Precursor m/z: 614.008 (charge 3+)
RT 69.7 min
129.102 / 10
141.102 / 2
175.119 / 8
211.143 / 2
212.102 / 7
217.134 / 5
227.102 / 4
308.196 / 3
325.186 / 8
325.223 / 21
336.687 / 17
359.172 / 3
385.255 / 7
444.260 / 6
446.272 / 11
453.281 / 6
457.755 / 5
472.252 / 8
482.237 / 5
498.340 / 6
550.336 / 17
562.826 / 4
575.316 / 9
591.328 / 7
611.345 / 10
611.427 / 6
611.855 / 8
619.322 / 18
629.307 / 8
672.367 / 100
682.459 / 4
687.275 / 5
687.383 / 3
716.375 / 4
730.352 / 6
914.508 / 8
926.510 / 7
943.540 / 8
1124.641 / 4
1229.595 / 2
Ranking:
* FPNLFPPLK[+114.0429]PETVAR (confidence 99%)
Modified residues: a diglycine remnant of ubiquitin on K9
Elemental formula: C87H134N22O22
Monoisotopic mass: 1839.0043 Da
Intensity explained: 74%
Residues whose order the peaks leave open: F1-N3, P7-L8, T12-A14
Peak identities:
- 175.119: y_1
- 211.143: int PL
- 212.102: int PN
- 217.134: a_2
- 227.102: int PE
- 308.196: int PPL
- 325.186: int PNL
- 336.687: y_6²⁺
- 359.172: b_3
- 444.260: a_4
- 446.272: y_4
- 453.281: int PLK[+114.0429]
- 457.755: y_7²⁺
- 472.252: b_4
- 550.336: int PPLK[+114.0429]
- 562.826: y_9²⁺
- 575.316: y_5
- 591.328: a_5
- 611.345: y_10²⁺
- 619.322: b_5
- 672.367: y_6
- 716.375: b_6
- 914.508: y_7
- 926.510: b_8
- 1124.641: y_9

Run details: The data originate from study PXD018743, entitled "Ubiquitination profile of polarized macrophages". Taxon: Mus musculus. Experimental condition: material: macrophages; treatment: vehicle (PBS); extract: K-ε-GG ubiquitin remnant peptide enrichment. The protein sample was treated with trypsin for digestion. MS instrument: Q Exactive | fragmentation: HCD.